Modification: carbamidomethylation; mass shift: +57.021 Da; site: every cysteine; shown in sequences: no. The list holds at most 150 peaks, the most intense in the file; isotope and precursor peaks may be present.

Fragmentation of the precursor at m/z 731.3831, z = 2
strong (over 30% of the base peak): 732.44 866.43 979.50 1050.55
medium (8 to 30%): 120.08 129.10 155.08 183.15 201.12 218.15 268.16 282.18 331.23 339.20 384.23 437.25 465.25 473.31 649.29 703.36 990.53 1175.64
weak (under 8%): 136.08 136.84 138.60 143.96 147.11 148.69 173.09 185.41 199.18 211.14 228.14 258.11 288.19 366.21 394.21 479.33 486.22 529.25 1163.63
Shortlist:
#1 GSGPLALYDDAALAK	99%
Mods: none
Elemental formula: C65H104N16O22
Precursor mass error: +0.4 ppm
Explained intensity: 73%
Source protein: non-specific serine/threonine protein kinase (LOC113498229, A0A7E5W023)
Residues: 2890-2904
Species: Trichoplusia ni
Precursor neutral mass: 1460.752 Da
Order not shown by the fragments: G1-P4
Peak labels: y9 (979.50), y8 (866.43), y10 (1050.55), y7 (703.36), int(PL-CO) (183.15), b6-H2O (465.25), y2 (218.15), int(PLA) (282.18), int(GP) (155.08), y5 (473.31), y1-H2O (129.10), y3 (331.23), y2-NH3 (201.12), int(GPL) (268.16), int(GPLA) (339.20), y1 (147.11), b5-H2O (394.21), int(PL) (211.14), y11 (1163.63), Y immonium (136.08), int(DAA) (258.11)

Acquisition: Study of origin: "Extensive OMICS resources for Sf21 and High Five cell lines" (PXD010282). Organisms in this study: Spodoptera frugiperda and Trichoplusia ni. Sample details: strain: High Five; material: cells; extract: tryptic peptides, high pH reversed-phase prefractionated; method: MaxQuant Andromeda peak list, HCD FTMS. The peptides come from proteins digested with trypsin. Fragment m/z values are singly charged equivalents where a charge could be assigned, and as recorded otherwise.